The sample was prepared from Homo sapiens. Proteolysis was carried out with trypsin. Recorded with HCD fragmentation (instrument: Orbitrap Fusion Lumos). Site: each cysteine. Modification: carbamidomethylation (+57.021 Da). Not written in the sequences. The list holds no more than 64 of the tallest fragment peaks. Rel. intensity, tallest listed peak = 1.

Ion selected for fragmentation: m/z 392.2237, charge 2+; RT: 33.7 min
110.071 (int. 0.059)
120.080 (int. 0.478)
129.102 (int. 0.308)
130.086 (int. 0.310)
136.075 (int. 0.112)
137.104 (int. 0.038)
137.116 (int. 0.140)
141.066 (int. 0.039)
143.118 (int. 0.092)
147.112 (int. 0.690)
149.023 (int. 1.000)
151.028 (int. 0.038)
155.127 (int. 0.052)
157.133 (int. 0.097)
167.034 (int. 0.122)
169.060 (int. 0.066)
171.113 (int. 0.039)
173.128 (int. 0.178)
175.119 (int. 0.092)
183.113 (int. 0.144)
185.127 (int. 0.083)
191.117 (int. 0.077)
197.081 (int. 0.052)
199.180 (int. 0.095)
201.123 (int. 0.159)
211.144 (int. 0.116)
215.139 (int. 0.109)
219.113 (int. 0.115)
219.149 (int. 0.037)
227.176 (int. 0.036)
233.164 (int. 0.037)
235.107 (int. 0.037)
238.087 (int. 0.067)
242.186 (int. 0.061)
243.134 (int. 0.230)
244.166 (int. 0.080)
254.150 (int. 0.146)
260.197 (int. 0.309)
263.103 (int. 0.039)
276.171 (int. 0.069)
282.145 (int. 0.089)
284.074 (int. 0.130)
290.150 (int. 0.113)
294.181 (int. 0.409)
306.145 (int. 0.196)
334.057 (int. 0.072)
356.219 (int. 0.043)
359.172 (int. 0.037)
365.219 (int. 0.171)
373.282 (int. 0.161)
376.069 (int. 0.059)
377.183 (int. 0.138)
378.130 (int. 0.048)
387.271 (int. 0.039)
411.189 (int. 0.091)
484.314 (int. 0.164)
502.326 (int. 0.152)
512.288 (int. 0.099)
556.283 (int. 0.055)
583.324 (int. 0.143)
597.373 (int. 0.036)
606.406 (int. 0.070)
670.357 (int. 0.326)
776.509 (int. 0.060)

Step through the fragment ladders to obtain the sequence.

Precursor: m/z 392.2237; charge: 2+; neutral mass: 782.433 Da.

y series, read from the C-terminus, starting from water plus a proton (19.018):
y1 147.112: +128.094 = K
y2 294.181: +147.069 = F
y3 365.219: +71.038 = A
y4 512.288: +147.069 = F
y5 583.324: +71.036 = A
y6 670.357: +87.033 = S
Difference between MH+ and the last y ion: 113.08 = L/I

Matched to LSAFAFK, 782.433 Da calc. The mass differences alone cannot distinguish L from I.

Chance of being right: 99%
Peak identities:
120.080 Imm-F
129.102 y1-H2O
130.086 y1-NH3
147.112 y1
173.128 a2
183.113 b2-H2O
201.123 b2
244.166 a3
254.150 b3-H2O
276.171 y2-H2O
290.150 AFA internal
294.181 y2
306.145 SAF internal
365.219 y3
377.183 SAFA internal
512.288 y4
583.324 y5
670.357 y6